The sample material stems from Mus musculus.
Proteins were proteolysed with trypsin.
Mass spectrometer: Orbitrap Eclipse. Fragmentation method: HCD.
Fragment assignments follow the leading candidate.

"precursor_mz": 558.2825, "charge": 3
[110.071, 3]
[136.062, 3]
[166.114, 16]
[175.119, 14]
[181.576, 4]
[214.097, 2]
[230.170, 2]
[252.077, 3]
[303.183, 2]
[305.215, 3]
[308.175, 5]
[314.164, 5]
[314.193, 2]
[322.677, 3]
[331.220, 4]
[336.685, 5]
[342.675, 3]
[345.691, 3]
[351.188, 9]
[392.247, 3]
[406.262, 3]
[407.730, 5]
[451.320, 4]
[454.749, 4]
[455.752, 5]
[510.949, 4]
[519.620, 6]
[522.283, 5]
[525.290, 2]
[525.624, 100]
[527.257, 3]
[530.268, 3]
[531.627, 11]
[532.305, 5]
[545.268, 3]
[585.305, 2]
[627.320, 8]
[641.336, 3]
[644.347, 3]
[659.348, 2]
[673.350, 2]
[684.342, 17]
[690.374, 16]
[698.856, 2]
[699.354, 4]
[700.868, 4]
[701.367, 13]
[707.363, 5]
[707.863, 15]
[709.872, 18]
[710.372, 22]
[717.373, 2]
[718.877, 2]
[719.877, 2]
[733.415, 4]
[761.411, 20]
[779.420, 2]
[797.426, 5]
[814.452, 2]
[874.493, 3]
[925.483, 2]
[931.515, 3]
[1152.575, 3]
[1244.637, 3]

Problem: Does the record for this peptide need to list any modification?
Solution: Yes. Reportable: a TMTpro tag on the N-terminus and phosphorylation on S3.

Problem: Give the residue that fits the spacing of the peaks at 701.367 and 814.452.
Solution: It works out to 113.085, which fits leucine or isoleucine (L/I) (residue mass 113.084).

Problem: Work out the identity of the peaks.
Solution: {"175.12": "y1", "331.22": "y2", "166.11": "y2^2", "644.35": "y5", "322.68": "y5^2", "701.37": "y6", "351.19": "y6^2", "814.45": "y7", "407.73": "y7^2", "522.28": "y10^2", "406.26": "b1", "314.19": "y2-NH3", "530.27": "y4-NH3", "627.32": "y5-NH3", "314.16": "y5-NH3^2", "684.34": "y6-NH3", "342.68": "y6-NH3^2", "797.43": "y7-NH3", "925.48": "y9-NH3", "585.31": "y12-H3PO4^2", "532.31": "b3-H3PO4", "690.37": "b5-H3PO4", "761.41": "b6-H3PO4", "874.49": "b7-H3PO4", "931.52": "b8-H3PO4", "1244.64": "b11-H3PO4", "525.62": "p-H3PO4^3", "305.22": "whole tag"}

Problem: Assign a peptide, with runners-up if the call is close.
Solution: [TMTpro]-TGS[Phospho]TGALGPSERR - high